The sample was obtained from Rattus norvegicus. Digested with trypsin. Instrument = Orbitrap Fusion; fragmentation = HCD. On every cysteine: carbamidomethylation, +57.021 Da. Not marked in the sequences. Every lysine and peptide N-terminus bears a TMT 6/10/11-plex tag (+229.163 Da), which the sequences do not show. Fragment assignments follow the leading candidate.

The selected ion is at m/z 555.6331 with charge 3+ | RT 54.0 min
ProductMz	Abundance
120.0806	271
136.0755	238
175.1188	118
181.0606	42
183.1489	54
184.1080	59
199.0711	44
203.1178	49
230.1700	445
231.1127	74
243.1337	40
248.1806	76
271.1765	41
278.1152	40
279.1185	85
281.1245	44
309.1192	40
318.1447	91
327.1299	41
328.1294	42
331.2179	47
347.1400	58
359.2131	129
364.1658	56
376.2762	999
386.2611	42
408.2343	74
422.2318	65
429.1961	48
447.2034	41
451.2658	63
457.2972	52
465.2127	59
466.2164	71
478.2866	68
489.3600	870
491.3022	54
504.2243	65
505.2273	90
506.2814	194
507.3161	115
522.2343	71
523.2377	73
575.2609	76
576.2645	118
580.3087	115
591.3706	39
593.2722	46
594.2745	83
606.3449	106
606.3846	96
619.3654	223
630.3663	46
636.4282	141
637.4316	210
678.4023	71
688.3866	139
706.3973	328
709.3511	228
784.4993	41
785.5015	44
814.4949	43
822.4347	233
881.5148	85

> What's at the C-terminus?
Arginine (R).

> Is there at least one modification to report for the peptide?
No, nothing to report.

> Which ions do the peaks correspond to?
175.1188: y1+
451.2658: y3+
580.3087: y4+
709.3511: y5+
822.4347: y6+
359.2131: b1+
506.2814: b2+
619.3654: b3+
706.3973: b4+
422.2318: b5++
271.1765: y2-NH3+
688.3866: b4-H2O+
331.2179: a1+
478.2866: a2+
591.3706: a3+
678.4023: a4+
120.0806: Imm-F
136.0755: Imm-Y
230.1700: cleaved tag

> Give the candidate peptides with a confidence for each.
EFLSHLEEYLR
Certainty: 0.99
Lower-ranked matches: none

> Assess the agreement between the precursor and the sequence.
theoretical_mz=555.6330; error=+0.1 ppm.

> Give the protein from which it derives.
Activity-regulated cytoskeleton-associated protein (Arc, Q63053), residues 219 to 229.